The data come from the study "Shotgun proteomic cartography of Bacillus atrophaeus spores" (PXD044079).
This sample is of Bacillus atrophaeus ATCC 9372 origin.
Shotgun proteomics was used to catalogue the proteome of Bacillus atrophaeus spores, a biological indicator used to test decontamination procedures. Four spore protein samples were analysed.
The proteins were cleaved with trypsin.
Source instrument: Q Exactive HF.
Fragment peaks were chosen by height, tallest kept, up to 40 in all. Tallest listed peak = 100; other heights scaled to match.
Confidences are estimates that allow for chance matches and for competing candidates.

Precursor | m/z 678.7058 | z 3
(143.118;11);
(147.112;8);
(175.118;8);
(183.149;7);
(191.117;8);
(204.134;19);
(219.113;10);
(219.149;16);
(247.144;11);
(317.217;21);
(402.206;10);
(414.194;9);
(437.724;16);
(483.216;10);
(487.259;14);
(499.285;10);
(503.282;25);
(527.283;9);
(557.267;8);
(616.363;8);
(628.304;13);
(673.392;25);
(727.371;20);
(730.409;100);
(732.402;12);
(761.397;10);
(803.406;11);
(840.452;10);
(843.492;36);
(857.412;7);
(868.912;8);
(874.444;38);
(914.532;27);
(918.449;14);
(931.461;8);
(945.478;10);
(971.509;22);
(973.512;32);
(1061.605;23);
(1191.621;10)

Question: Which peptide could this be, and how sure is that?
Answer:
  FVKNDQAAVFALGGLGEIGK (near certain)

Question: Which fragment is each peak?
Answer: y1 (147.112), y2 (204.134), y3 (317.217), y5 (503.282), y6 (616.363), y7 (673.392), y8 (730.409), y9 (843.492), y10 (914.532), y11 (1061.605), b2 (247.144), b7 (803.406), b7^2 (402.206), b8 (874.444), b8^2 (437.724), b9 (973.512), b9^2 (487.259), b11 (1191.621), b8-NH3 (857.412), a2 (219.149), internal-FA-CO (191.117), internal-FA (219.113)